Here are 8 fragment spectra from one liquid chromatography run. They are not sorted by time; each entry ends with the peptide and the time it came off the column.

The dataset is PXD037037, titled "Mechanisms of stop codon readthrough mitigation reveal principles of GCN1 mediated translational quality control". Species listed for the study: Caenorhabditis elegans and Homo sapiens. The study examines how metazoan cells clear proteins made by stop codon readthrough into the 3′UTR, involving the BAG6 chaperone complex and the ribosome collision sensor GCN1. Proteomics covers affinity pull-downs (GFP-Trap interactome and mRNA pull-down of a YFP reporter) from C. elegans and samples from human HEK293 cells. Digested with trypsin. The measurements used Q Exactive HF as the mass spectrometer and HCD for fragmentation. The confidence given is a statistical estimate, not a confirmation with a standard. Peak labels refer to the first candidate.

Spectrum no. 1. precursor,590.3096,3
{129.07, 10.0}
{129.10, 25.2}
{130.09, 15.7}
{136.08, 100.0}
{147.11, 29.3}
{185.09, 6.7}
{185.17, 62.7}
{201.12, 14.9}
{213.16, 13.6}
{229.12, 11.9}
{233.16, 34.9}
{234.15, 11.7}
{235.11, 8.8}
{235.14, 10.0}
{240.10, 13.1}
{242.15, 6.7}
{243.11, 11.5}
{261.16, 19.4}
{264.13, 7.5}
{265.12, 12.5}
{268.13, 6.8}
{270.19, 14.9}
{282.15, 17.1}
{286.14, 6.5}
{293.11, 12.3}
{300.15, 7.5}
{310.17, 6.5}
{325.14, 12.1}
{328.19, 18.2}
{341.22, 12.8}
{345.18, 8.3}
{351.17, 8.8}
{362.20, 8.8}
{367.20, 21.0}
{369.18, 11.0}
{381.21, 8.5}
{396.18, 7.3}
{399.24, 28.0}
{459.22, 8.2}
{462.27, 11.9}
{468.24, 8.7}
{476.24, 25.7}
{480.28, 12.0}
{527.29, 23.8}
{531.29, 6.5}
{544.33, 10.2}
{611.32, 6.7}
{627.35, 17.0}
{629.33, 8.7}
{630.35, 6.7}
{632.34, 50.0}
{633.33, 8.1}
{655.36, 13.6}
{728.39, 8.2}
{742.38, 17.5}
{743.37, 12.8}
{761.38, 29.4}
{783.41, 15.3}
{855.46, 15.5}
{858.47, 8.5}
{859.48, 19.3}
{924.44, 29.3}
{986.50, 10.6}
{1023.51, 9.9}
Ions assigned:
  147.11 y1+
  310.17 y2+
  367.20 y3+
  480.28 y4+
  627.35 y5+
  742.38 y6+
  855.46 y7+
  986.50 y8+
  270.19 b2+
  399.24 b3+
  527.29 b4+
  655.36 b5+
  783.41 b6+
  129.10 y1-H2O+
  130.09 y1-NH3+
  462.27 y4-H2O+
  136.08 imm(Y)
Matches:
1. RLEQQQMLDFIGYK (prob. 0.99)
RT: 122.9 min

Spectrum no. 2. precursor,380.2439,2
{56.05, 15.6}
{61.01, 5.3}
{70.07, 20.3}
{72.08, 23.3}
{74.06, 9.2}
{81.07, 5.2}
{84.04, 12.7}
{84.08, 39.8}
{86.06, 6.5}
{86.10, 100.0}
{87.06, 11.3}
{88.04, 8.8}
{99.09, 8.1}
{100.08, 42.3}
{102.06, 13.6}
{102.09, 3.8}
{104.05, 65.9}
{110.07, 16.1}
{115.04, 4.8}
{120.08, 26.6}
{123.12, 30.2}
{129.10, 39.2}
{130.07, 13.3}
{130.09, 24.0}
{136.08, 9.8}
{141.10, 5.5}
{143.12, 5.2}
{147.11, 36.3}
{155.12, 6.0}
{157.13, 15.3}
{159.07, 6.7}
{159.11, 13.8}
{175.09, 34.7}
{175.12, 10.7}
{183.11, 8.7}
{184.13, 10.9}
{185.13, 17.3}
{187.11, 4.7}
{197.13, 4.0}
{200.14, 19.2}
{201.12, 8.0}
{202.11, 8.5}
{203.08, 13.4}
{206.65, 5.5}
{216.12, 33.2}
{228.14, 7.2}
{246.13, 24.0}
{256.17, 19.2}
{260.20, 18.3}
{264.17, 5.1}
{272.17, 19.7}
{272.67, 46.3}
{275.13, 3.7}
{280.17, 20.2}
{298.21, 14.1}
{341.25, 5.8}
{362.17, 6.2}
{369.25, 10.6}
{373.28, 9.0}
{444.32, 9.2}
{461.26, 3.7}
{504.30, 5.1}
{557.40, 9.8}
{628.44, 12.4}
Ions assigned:
  147.11 y1+
  260.20 y2+
  373.28 y3+
  444.32 y4+
  557.40 y5+
  628.44 y6+
  203.08 b2+
  129.10 y1-H2O+
  130.09 y1-NH3+
  175.09 a2+
  256.17 internal ALA
  298.21 internal LAI
  369.25 internal ALAI
  84.08 imm(K-NH3)
  86.10 imm(L/I)
  104.05 imm(M)
Matches:
1. MALAILK (prob. 0.99)
RT: 100.6 min

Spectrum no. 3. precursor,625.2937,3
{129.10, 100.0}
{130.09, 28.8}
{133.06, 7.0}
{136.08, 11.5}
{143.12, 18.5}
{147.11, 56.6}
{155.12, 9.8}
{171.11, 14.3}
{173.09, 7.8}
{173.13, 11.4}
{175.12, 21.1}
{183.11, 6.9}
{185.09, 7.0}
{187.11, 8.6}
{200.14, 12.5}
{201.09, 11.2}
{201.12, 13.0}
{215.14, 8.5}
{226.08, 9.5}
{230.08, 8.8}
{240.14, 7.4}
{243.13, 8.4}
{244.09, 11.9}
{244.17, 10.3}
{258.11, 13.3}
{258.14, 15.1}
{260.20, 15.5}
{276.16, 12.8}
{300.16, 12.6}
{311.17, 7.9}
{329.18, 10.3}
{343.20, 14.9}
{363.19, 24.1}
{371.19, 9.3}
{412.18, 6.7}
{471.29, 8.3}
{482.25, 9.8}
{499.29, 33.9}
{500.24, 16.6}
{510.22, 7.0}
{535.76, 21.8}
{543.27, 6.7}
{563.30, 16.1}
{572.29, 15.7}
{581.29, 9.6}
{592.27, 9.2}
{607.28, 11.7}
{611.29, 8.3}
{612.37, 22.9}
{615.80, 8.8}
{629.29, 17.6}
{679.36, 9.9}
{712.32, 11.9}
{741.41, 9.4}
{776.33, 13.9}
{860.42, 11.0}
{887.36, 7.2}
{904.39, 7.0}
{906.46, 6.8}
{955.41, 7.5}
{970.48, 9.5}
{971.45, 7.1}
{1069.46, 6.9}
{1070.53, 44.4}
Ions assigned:
  147.11 y1+
  276.16 y2+
  363.19 y3+
  629.29 y5+
  776.33 y6+
  904.39 y7+
  200.14 b2+
  329.18 b3+
  499.29 b5+
  612.37 b6+
  741.41 b7+
  970.48 b9+
  129.10 y1-H2O+
  130.09 y1-NH3+
  258.14 y2-H2O+
  173.09 y3-H2O++
  611.29 y5-H2O+
  712.32 y6-CH4SO+
  887.36 y7-NH3+
  955.41 y8-CH4SO+
  1069.46 y9-CH4SO+
  183.11 b2-NH3+
  311.17 b3-H2O+
  185.09 b4-NH3++
  471.29 a5+
  258.11 internal AEG
  300.16 internal EGI
  371.19 internal AEGI
Matches:
1. KAEGILENDQM(ox)EHSEK (prob. 0.99)
RT: 25.7 min

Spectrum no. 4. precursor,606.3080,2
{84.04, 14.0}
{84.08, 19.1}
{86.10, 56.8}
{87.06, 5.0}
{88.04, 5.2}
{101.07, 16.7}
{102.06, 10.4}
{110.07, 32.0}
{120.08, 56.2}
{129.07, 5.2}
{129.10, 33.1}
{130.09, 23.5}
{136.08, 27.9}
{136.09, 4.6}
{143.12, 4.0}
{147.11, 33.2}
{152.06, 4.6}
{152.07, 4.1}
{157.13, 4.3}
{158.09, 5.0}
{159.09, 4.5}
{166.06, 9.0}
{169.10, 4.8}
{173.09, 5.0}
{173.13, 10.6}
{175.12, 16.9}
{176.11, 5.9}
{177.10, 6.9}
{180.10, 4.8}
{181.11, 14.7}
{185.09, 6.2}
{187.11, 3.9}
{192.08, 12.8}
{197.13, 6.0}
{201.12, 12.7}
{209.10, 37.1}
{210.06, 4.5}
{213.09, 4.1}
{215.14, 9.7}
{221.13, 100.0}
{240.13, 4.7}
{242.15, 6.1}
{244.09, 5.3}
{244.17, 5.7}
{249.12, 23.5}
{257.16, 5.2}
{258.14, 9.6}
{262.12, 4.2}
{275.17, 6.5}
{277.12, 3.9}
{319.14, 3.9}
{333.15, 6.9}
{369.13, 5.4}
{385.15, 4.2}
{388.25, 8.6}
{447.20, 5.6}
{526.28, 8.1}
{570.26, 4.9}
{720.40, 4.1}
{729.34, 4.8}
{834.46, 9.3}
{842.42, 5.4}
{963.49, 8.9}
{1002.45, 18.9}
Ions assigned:
  147.11 y1+
  275.17 y2+
  388.25 y3+
  720.40 y6+
  834.46 y7+
  963.49 y8+
  249.12 b2+
  129.10 y1-H2O+
  130.09 y1-NH3+
  257.16 y2-H2O+
  258.14 y2-NH3+
  221.13 a2+
  242.15 internal QI
  244.09 internal EN
  277.12 internal FE
  319.14 internal NGF
  333.15 internal GFQ
  447.20 internal NGFQ
  84.04 imm(E-H2O)
  84.08 imm(K-NH3)
  86.10 imm(L/I)
  87.06 imm(N)
  101.07 imm(Q)
  102.06 imm(E)
  120.08 imm(F)
Matches:
1. TFENGFQIQK (prob. 0.99)
RT: 79.6 min

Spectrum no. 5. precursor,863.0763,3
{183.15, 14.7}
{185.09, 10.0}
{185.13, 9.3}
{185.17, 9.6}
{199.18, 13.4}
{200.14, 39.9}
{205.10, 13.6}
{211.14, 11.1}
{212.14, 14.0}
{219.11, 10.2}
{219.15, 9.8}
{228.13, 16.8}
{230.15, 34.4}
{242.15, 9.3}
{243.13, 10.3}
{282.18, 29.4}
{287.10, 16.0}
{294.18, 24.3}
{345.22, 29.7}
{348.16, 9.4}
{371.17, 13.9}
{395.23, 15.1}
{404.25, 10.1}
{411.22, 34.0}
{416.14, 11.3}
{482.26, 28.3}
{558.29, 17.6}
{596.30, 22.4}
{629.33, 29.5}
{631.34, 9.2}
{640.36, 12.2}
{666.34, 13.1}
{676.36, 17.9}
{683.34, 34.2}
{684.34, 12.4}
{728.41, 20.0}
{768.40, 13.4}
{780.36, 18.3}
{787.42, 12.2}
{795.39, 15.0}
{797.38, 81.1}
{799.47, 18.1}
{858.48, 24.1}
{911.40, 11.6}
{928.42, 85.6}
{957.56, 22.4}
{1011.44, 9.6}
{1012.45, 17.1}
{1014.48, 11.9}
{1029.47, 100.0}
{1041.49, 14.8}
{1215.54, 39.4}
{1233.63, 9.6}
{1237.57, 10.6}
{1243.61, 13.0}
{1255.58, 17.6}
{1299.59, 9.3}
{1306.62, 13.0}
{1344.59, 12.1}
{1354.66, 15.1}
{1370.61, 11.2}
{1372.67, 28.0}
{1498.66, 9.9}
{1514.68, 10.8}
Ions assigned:
  294.18 y2+
  395.23 y3+
  482.26 y4+
  596.30 y5+
  683.34 y6+
  797.38 y7+
  928.42 y8+
  1029.47 y9+
  1215.54 y10+
  1344.59 y11+
  230.15 b2+
  640.36 b6+
  858.48 b8+
  957.56 b9+
  1243.61 b12+
  1372.67 b13+
  780.36 y7-NH3+
  911.40 y8-NH3+
  1011.44 y9-H2O+
  1012.45 y9-NH3+
  212.14 b2-H2O+
  1354.66 b13-H2O+
  185.13 internal AL
  219.11 internal FA
  243.13 internal LE
  282.18 internal PAL
  287.10 internal NGD
  348.16 internal EFA
  411.22 internal PALE
  416.14 internal NGDE
  558.29 internal PALEF
  629.33 internal PALEFA
Matches:
1. TKPALEFAVNGDEWTMNSNSTFK (prob. 0.99)
RT: 134.5 min

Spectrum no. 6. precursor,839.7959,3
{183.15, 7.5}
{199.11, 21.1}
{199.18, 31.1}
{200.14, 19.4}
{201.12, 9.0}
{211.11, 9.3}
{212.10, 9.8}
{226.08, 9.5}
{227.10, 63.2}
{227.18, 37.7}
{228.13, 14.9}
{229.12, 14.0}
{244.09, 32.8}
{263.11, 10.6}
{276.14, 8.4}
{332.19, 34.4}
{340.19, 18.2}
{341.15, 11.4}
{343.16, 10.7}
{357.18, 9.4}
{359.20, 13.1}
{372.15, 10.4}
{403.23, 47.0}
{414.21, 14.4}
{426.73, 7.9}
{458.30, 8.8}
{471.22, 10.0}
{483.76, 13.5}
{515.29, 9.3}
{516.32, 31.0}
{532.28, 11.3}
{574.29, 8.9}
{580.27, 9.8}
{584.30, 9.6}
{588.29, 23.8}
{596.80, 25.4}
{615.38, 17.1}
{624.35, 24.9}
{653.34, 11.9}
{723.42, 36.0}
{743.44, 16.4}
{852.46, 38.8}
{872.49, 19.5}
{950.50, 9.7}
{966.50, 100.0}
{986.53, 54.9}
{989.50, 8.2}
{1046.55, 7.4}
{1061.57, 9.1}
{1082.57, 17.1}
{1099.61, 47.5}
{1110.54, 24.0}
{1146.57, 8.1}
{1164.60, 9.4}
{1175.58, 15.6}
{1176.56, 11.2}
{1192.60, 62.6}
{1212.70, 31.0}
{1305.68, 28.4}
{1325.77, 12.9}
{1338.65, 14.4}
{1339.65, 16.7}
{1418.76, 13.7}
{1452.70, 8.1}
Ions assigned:
  332.19 y3+
  403.23 y4+
  516.32 y5+
  615.38 y6+
  743.44 y7+
  872.49 y8+
  986.53 y9+
  1099.61 y10+
  1212.70 y11+
  1325.77 y12+
  414.21 b3+
  624.35 b5+
  723.42 b6+
  852.46 b7+
  426.73 b7++
  966.50 b8+
  483.76 b8++
  532.28 b9++
  1192.60 b10+
  596.80 b10++
  1305.68 b11+
  653.34 b11++
  1418.76 b12+
  1175.58 b10-NH3+
  588.29 b10-NH3++
  1164.60 a10+
  199.11 internal PE-CO
  199.18 internal II-CO
  200.14 internal IN-CO
  201.12 internal VE-CO
  211.11 internal VE-H2O
  212.10 internal NP
  226.08 internal EN-H2O
  227.10 internal PE
  227.18 internal II
  228.13 internal IN
  229.12 internal VE
  244.09 internal EN
  340.19 internal PEI
  341.15 internal ENP
  343.16 internal VEN
  357.18 internal INE
  372.15 internal NEQ
  471.22 internal NEQV
Matches:
1. REQPIVENPEIIINEQVIAGQK (prob. 0.99)
RT: 134.1 min

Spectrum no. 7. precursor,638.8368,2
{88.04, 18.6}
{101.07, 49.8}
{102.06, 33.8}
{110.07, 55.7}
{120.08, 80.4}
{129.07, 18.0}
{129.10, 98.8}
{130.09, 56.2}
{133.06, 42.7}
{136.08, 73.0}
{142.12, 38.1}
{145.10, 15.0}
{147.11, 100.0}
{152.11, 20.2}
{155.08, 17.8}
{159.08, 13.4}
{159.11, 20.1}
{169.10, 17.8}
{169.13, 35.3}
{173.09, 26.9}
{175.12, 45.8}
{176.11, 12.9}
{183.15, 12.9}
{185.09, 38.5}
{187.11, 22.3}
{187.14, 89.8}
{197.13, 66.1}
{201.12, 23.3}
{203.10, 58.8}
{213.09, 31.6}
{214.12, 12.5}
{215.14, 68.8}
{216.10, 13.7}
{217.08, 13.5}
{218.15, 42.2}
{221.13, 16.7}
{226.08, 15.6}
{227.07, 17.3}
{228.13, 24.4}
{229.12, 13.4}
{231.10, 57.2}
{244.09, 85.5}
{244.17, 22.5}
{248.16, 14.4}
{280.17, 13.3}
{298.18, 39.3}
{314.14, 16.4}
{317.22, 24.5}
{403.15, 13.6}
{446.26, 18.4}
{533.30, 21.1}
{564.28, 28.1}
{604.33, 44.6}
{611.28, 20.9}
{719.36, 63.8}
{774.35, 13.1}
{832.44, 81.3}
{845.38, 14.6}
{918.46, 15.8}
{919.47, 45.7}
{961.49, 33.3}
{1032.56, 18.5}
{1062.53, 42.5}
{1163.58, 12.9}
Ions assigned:
  147.11 y1+
  218.15 y2+
  317.22 y3+
  446.26 y4+
  533.30 y5+
  604.33 y6+
  719.36 y7+
  832.44 y8+
  961.49 y9+
  1062.53 y10+
  1163.58 y11+
  215.14 b2+
  129.10 y1-H2O+
  130.09 y1-NH3+
  201.12 y2-NH3+
  197.13 b2-H2O+
  298.18 b3-H2O+
  187.14 a2+
  403.15 internal DASE
  88.04 imm(D)
  102.06 imm(E)
Matches:
1. LTTELDASEVAK (prob. 0.99)
RT: 74.0 min

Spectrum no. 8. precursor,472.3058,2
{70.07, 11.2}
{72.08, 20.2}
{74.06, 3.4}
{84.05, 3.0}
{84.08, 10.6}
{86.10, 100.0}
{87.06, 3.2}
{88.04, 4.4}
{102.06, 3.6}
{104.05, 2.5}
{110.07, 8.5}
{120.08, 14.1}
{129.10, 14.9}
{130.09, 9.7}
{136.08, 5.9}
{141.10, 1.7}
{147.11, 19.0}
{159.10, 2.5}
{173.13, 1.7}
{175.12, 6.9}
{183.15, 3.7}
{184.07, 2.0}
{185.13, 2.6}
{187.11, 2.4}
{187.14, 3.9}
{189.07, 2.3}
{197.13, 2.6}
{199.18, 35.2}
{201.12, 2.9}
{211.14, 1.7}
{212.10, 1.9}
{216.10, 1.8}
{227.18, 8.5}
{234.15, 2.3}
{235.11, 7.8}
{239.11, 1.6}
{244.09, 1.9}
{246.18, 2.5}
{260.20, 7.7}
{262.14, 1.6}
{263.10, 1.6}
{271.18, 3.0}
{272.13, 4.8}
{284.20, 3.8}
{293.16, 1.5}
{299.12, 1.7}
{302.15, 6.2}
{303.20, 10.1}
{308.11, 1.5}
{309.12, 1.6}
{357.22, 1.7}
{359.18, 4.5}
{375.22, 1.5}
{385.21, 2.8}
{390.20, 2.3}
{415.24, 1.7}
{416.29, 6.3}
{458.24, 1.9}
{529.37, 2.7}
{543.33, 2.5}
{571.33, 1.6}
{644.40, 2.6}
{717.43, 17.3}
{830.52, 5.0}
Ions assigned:
  147.11 y1+
  246.18 y2+
  303.20 y3+
  416.29 y4+
  529.37 y5+
  717.43 y7+
  830.52 y8+
  227.18 b2+
  284.20 b3+
  415.24 b4+
  129.10 y1-H2O+
  130.09 y1-NH3+
  199.18 a2+
  189.07 internal GM
  302.15 internal LGM
  72.08 imm(V)
  84.08 imm(K-NH3)
  86.10 imm(L/I)
  104.05 imm(M)
Matches:
1. LLGMILGVK (prob. 0.99)
RT: 134.7 min